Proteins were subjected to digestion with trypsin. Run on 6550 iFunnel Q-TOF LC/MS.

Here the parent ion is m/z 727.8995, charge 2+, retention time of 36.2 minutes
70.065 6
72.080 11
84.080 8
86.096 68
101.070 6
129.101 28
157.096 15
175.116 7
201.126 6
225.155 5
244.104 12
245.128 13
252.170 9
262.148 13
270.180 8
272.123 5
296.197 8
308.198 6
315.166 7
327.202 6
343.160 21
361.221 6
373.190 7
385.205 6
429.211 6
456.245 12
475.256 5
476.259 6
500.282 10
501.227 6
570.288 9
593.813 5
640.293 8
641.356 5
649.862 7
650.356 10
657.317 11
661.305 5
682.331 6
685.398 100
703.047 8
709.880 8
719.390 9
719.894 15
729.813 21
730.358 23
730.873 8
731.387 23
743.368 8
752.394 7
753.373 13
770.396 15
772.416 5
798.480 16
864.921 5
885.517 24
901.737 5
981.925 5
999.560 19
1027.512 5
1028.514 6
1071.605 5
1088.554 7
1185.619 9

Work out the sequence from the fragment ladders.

The 2+ precursor ion, m/z 727.8995, has neutral mass 1453.784 Da.

In the y series, reading runs from the C-terminus and begins at water plus a proton (19.018):
y1 175.116: +156.098 = R
y2 262.148: +87.032 = S
y3 361.221: +99.073 = V
y4 475.256: +114.035 = N
y6 685.398: +210.142 = a gap (could be L/I + P, in either order)
y7 798.480: +113.082 = L/I
y8 885.517: +87.037 = S
y9 999.560: +114.043 = N
y11 1185.619: +186.059 = a gap (could be A + D, or E + G, in either order)
Gap between the last y ion and the whole peptide (MH+): 269.17 = a gap (could be L/I + R, in either order)

b fragments, read from the N-terminus, starting with one proton (1.007):
b 157.096: +156.089 = a gap (could be R, or G + V, in either order)
b 270.180: +113.084 = L/I
b 385.205: +115.025 = D
b 456.245: +71.040 = A
b 570.288: +114.043 = N
b 657.317: +87.029 = S
b 770.396: +113.079 = L/I

Together the steps give [156.089 Da]LDANSL[210.142 Da]NVSR, with each open stretch written as its mass. L = Leu or Ile.

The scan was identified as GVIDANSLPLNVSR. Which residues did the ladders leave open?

- GV: calculated 156.090, observed 156.089
- PL: calculated 210.137, observed 210.142
The peptide's calculated mass is 1453.789 Da.

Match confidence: secure
Peak identities: 70.07 imm(P); 72.08 imm(V); 86.10 imm(L/I); 129.10 a2; 157.10 b2; 175.12 y1; 245.13 y2-NH3; 252.17 b3-H2O; 262.15 y2; 270.18 b3; 315.17 internal NSL; 327.20 internal LNV; 361.22 y3; 385.21 b4; 456.25 b5; 475.26 y4; 500.28 y9++; 570.29 b6; 640.29 b7-NH3; 641.36 y12-NH3++; 649.86 y12++; 657.32 b7; 685.40 y6; 719.39 parent-NH3++; 719.89 parent-NH3++ isotope; 752.39 b8-H2O; 753.37 b8-NH3; 770.40 b8; 798.48 y7; 885.52 y8; 999.56 y9; 1185.62 y11